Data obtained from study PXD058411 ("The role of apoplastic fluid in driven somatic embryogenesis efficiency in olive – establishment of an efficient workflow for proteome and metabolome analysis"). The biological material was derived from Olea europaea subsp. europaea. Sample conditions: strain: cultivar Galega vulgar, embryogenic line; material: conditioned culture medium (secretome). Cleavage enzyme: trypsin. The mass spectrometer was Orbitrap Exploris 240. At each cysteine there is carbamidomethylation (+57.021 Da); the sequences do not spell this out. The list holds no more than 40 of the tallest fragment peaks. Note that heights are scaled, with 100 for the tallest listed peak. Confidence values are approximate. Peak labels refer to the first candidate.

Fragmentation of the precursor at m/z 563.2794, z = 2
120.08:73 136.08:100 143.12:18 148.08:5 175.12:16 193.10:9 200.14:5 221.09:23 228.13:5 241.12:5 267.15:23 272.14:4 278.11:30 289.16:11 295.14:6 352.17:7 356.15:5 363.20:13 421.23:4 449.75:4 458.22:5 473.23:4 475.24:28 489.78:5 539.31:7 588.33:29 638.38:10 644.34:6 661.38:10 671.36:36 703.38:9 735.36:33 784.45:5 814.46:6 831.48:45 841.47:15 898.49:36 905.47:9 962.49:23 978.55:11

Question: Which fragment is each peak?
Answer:
* 175.12 = y1
* 289.16 = y2
* 475.24 = y3
* 588.33 = y4
* 735.36 = y5
* 905.47 = y7
* 962.49 = y8
* 221.09 = b2
* 278.11 = b3
* 272.14 = y2-NH3
* 458.22 = y3-NH3
* 671.36 = y5-CH4SO
* 784.45 = y6-CH4SO
* 841.47 = y7-CH4SO
* 898.49 = y8-CH4SO
* 193.10 = a2
* 228.13 = int. GGI
* 136.08 = imm(Y)

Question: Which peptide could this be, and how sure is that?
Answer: YGGIM(ox)IWNR, probability 0.99

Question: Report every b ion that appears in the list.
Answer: b2 and b3.

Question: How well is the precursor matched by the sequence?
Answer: The error is +0.5 ppm, given a calculated m/z of 563.2791.

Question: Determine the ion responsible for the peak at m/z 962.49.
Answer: You are looking at y8 at m/z 962.49, which corresponds to the last 8 residues (GGIMIWNR), charge 1+.

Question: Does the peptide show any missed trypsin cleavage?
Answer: No, none.